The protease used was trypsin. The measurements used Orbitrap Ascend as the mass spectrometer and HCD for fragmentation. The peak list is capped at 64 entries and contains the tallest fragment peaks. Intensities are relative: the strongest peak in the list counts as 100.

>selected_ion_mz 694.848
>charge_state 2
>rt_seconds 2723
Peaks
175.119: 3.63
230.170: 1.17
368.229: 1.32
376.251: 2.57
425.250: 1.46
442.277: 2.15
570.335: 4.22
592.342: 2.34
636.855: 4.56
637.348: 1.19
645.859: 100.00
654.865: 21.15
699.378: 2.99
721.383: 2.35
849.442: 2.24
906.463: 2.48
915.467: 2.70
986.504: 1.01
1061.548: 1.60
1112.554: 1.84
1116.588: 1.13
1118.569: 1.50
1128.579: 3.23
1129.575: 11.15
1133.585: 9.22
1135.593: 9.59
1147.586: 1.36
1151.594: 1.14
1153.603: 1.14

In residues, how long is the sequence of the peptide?
Residue count: 9.

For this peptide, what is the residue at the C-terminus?
R, arginine.

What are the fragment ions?
y1+: 175.12
y3-NH3+: 368.23
b1+: 376.25
y4-NH3+: 425.25
y4+: 442.28
y5+: 570.34
b3-H3PO4+: 592.34
parent-H3PO4++: 645.86
y6+: 699.38
b4-H3PO4+: 721.38
b5-H3PO4+: 849.44
b6-H3PO4+: 906.46
y8-H3PO4+: 915.47

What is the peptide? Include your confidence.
{"[TMTpro]-AFS[Phospho]EQGPLR": 0.99}

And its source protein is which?
Folliculin-interacting protein 1 (FNIP1, Q8TF40), residues 218 to 226.

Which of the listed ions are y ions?
y1, y4, y5 and y6.

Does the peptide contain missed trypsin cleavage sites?
No missed sites.